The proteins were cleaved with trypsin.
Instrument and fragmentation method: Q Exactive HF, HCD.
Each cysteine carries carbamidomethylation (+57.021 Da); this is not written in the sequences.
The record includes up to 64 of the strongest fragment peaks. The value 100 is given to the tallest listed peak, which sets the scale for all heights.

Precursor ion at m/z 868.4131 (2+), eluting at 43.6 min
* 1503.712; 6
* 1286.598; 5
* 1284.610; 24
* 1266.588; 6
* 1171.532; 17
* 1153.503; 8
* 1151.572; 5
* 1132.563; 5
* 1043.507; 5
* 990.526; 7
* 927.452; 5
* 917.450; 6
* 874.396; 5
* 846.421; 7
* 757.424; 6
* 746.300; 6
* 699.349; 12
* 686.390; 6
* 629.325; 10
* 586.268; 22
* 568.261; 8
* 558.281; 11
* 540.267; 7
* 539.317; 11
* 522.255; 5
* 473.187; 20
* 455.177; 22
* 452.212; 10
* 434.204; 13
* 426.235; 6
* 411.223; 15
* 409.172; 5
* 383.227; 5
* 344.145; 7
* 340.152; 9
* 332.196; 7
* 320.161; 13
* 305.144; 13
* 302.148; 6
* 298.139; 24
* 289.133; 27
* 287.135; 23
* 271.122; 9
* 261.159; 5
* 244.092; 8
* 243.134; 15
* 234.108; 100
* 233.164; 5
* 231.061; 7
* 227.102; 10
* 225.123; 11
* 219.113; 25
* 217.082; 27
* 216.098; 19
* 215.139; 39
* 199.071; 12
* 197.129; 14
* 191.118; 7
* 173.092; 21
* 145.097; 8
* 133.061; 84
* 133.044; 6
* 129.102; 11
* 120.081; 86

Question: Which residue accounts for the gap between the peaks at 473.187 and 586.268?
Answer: With a residue mass of 113.084, leucine or isoleucine (L/I) matches the gap of 113.081.

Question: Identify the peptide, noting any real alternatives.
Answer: ELDDICKPEAIFATN - 0.99

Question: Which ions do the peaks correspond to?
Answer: 133.06 -> y(1), 234.11 -> y(2), 305.14 -> y(3), 452.21 -> y(4), 990.53 -> y(9), 243.13 -> b(2), 473.19 -> b(4), 586.27 -> b(5), 746.30 -> b(6), 874.40 -> b(7), 1171.53 -> b(10), 1284.61 -> b(11), 216.10 -> y(2)-H2O, 217.08 -> y(2)-NH3, 287.14 -> y(3)-H2O, 434.20 -> y(4)-H2O, 225.12 -> b(2)-H2O, 340.15 -> b(3)-H2O, 455.18 -> b(4)-H2O, 568.26 -> b(5)-H2O, 1153.50 -> b(10)-H2O, 1266.59 -> b(11)-H2O, 215.14 -> a(2), 145.10 -> internal-AT-CO, 173.09 -> internal-AT, 191.12 -> internal-FA-CO, 219.11 -> internal-FA, 227.10 -> internal-PE, 231.06 -> internal-DD, 233.16 -> internal-IF-CO, 261.16 -> internal-IF, 289.13 -> internal-CK, 298.14 -> internal-PEA, 302.15 -> internal-FAT-H2O, 320.16 -> internal-FAT, 332.20 -> internal-AIF, 344.15 -> internal-LDD, 411.22 -> internal-PEAI, 426.24 -> internal-KPEA, 629.33 -> internal-PEAIFA, 120.08 -> F immonium, 133.04 -> C(cam) immonium

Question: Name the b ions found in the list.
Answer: b2, b4, b5, b6, b7, b10 and b11.

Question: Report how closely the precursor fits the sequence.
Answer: Calculated m/z: 868.4140; error: -1.0 ppm.

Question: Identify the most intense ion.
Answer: The ion observed at m/z 234.108 is y(2). It represents the last 2 residues (TN), charge 1+.

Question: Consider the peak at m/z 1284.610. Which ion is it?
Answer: m/z 1284.610 = b(11); the first 11 residues (ELDDICKPEAI), charge 1+.